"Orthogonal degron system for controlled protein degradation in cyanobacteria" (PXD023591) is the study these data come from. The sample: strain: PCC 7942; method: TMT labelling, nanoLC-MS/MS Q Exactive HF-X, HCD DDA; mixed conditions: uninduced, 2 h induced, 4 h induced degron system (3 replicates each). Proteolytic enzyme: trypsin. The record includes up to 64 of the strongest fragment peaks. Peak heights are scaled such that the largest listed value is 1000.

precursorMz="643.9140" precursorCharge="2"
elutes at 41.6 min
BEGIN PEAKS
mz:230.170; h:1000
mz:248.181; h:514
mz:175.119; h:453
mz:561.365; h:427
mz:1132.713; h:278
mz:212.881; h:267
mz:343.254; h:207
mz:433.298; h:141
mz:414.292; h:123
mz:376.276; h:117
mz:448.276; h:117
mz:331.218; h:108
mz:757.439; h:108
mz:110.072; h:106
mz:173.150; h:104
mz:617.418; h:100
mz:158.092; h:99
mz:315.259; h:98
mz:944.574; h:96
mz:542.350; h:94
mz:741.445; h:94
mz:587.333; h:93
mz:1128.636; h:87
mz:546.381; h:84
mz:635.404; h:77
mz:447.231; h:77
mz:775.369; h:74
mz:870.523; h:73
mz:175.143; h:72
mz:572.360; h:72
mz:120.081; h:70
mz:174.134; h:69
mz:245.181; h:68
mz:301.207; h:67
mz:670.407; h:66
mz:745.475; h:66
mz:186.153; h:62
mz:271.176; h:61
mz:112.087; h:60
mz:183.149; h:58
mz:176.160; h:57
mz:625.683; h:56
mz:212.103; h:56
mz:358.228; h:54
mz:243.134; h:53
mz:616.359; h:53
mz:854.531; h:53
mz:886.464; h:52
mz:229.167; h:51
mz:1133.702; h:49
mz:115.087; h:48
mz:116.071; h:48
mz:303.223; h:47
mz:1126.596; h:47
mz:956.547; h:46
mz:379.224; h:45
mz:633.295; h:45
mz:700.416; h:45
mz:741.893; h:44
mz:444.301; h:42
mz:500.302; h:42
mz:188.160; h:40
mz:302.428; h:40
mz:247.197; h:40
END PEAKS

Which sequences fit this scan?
{"[+229.1629]-LAQQALGK[+229.1629]": "firm, 99%"}

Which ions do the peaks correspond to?
230.17 is tag ion; 315.26 is a1; 343.25 is b1; 376.28 is y1; 414.29 is b2; 433.30 is y2; 542.35 is b3; 546.38 is y3; 617.42 is y4; 635.40 is precursor-NH3++; 670.41 is b4; 741.45 is b5; 745.48 is y5; 854.53 is b6; 944.57 is y7
Probable co-eluting peptide: [+229.1629]-TIQQGLLER [z=2] - 175.12 is y1; 444.30 is b2; 572.36 is b3; 700.42 is b4; 757.44 is b5; 870.52 is b6; 956.55 is y8